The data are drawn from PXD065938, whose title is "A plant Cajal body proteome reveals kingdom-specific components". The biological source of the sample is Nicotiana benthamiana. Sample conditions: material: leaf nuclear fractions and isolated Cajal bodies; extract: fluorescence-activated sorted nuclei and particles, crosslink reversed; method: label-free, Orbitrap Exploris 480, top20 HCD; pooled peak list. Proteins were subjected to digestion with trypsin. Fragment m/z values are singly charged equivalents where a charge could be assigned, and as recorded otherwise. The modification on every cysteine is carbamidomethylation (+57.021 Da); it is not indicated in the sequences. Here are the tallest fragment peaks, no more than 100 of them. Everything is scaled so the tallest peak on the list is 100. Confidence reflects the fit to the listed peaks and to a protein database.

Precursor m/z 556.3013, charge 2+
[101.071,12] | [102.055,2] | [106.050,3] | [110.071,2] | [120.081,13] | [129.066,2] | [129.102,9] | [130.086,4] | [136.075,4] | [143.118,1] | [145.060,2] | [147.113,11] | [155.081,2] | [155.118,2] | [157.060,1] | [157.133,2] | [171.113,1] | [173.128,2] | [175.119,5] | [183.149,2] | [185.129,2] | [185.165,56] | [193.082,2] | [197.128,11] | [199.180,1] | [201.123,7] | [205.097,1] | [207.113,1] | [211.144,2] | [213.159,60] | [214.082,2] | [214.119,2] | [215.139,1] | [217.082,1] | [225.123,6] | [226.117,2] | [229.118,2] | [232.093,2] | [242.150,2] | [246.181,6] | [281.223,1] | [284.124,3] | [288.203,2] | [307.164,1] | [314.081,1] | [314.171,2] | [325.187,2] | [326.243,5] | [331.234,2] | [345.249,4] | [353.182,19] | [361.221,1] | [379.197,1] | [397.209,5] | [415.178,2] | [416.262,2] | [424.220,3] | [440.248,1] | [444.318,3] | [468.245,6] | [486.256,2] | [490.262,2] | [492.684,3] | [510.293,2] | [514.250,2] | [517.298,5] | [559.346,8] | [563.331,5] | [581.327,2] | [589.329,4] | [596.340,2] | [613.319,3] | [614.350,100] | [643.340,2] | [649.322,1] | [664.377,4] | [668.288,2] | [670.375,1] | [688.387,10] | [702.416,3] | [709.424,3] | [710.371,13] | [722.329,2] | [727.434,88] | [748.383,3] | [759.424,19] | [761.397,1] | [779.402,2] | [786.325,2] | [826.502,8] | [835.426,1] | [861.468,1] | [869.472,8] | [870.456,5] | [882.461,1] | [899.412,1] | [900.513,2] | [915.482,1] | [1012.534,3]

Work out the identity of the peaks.
| m/z | ion |
|---|---|
| 147.113 | y1 |
| 246.181 | y2 |
| 345.249 | y3 |
| 444.318 | y4 |
| 559.346 | y5 |
| 688.387 | y6 |
| 759.424 | y7 |
| 225.123 | b2 |
| 353.182 | b3 |
| 424.220 | b4 |
| 668.288 | b6 |
| 129.102 | y1-H2O |
| 130.086 | y1-NH3 |
| 670.375 | y6-H2O |
| 869.472 | y8-H2O |
| 870.456 | y8-NH3 |
| 207.113 | b2-H2O |
| 197.128 | a2 |
| 325.187 | a3 |
| 101.071 | imm(Q) |
| 102.055 | imm(E) |

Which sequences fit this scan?
[-17.0265]-QLQAEDVVVK
Confidence: very high, 99%